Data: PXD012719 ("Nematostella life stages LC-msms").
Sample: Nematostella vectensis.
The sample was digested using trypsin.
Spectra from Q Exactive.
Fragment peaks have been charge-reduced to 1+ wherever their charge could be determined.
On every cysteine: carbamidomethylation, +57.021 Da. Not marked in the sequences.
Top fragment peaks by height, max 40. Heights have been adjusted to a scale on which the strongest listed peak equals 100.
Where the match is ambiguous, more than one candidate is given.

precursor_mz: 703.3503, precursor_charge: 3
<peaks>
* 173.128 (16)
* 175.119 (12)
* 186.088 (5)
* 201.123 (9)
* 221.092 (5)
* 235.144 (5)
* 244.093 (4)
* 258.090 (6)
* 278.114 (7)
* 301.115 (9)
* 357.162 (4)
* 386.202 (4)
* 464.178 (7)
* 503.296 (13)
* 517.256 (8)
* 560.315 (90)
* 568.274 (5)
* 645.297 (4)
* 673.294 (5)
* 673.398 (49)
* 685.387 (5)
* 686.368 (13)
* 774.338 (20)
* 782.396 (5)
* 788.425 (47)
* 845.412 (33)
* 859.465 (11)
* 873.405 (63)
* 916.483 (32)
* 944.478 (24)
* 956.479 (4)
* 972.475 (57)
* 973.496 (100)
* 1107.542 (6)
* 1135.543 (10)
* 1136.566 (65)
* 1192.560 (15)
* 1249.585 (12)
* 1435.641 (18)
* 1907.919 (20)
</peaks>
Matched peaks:
* 973.496 = y10
* 560.315 = y5
* 1136.566 = y11
* 873.405 = b7
* 972.475 = b8
* 673.398 = y6
* 788.425 = y7
* 845.412 = a7
* 916.483 = y9
* 944.478 = a8
* 774.338 = b6
* 1907.919 = y17
* 1435.641 = b13
* 173.128 = a2
* 1192.560 = b10
* 503.296 = y4
* 175.119 = y1
* 1249.585 = b11
* 859.465 = y8
* 1135.543 = b9
* 301.115 = internal GGAD
* 201.123 = b2
* 517.256 = b4
* 278.114 = internal YGG
* 1107.542 = a9
* 258.090 = internal PC
* 568.274 = b9++
* 221.092 = internal YG
* 186.088 = internal GGA
* 357.162 = internal PCV
* 386.202 = y7-NH3++
* 956.479 = y10-NH3
* 244.093 = internal GAD
Peptide matches: {"SLCRPCVVYGGADIGSQLR": 0.99}
Mods: only the fixed ones
Elemental formula: C88H146N28O28S2
Precursor mass error: -0.6 ppm
Explained intensity: 95%
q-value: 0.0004
Order not shown by the fragments: S1-L2, C3-R4, P5-C6, S16-L18